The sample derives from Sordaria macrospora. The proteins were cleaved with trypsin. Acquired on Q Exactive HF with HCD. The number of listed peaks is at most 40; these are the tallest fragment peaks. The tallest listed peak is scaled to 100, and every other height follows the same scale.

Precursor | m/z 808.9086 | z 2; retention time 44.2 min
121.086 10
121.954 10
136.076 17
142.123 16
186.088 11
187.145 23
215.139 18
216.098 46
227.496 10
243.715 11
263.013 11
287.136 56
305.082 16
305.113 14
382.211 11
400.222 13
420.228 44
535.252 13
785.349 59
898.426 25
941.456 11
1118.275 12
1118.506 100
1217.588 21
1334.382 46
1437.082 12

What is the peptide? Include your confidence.
LTGGAVGYISYDC(cam)IK [confident]

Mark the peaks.
136.08 [immonium Y], 186.09 [int(GGA)], 187.15 [a2], 215.14 [b2], 216.10 [int(TGG)], 287.14 [int(TGGA)], 382.21 [b5-H2O], 400.22 [b5], 420.23 [y3], 535.25 [y4], 785.35 [y6], 898.43 [y7], 1118.51 [y9], 1217.59 [y10]

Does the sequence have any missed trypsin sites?
No site was missed.

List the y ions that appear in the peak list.
y3, y4, y6, y7, y9 and y10.

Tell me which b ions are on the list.
b2 and b5.

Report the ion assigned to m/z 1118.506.
Ion: y9. m/z: 1118.506. Corresponds to the last 9 residues (GYISYDCIK), charge 1+.